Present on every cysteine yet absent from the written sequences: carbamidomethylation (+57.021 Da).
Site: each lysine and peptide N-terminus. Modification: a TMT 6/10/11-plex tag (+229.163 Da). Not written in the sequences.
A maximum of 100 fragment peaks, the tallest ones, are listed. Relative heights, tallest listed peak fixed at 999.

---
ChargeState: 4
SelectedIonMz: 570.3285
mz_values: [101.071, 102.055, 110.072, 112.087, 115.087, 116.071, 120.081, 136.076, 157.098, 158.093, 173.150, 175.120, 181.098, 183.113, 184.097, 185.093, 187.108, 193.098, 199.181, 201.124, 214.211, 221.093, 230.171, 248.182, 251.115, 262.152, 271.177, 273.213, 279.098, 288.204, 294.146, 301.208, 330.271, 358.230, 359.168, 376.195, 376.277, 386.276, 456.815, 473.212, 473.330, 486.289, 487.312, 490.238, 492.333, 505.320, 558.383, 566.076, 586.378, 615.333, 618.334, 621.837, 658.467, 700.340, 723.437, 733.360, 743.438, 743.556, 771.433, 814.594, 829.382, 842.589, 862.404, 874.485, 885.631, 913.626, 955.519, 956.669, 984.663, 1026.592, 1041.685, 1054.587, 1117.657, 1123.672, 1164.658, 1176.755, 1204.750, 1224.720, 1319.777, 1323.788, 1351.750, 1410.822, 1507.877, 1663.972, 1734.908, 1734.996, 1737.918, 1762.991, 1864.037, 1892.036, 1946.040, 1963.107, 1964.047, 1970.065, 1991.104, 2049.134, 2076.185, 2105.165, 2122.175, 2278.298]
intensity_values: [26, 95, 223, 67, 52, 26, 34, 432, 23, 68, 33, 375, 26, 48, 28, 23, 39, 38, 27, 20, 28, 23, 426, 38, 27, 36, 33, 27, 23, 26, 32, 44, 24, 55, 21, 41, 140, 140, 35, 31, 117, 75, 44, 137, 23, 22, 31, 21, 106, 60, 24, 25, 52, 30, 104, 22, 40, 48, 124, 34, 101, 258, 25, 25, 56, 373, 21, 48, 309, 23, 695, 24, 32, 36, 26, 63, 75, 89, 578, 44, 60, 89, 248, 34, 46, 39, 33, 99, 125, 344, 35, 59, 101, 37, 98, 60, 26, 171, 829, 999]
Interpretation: AGQERPSVTSYKEVLR - 0.99
Molecular formula: C94[13C]8H170N26[15N]2O30
Precursor error: +0.1 ppm
Backbone bonds with an ion: 14 of 15
Protein: Anaphase-promoting complex subunit 7 (ANAPC7, Q9UJX3)
Position in protein: 148-163
Species: Homo sapiens
Precursor neutral mass: 2277.285 Da
Ions assigned: imm(Q) 101.071 | imm(E) 102.055 | imm(R-NH3) 112.087 | imm(Y) 136.076 | y1-NH3 158.093 | y1 175.120 | cleaved tag 230.171 | y2-NH3 271.177 | a1 273.213 | y2 288.204 | b1 301.208 | b2 358.230 | b3 486.289 | parent-NH3 4+ 566.076 | internal-KEV 586.378 | b4 615.333 | b10 2+ 621.837 | a5 743.438 | b5 771.433 | b7 955.519 | a8 1026.592 | b8 1054.587 | y7 1123.672 | y8 1224.720 | y9 1323.788 | y10 1410.822 | y11 1507.877 | y12 1663.972 | a12 1734.996 | b12 1762.991 | a13 1864.037 | b13 1892.036 | a14 1963.107 | b14 1991.104 | parent 2278.298

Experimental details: The sample derives from Homo sapiens. Recorded for this sample: strain: iPSC line with NKX2-1 GFP and SFTPC tdTomato reporters; material: iPSC-derived alveolar epithelial type 2 cells; genotype: doxycycline-inducible KRAS G12D in AAVS1; extract: whole proteome; tmt mix: doxycycline vs vehicle. Digested with trypsin. Recorded on Q Exactive HF-X. The software merged each recognised isotope cluster into one peak at charge 1.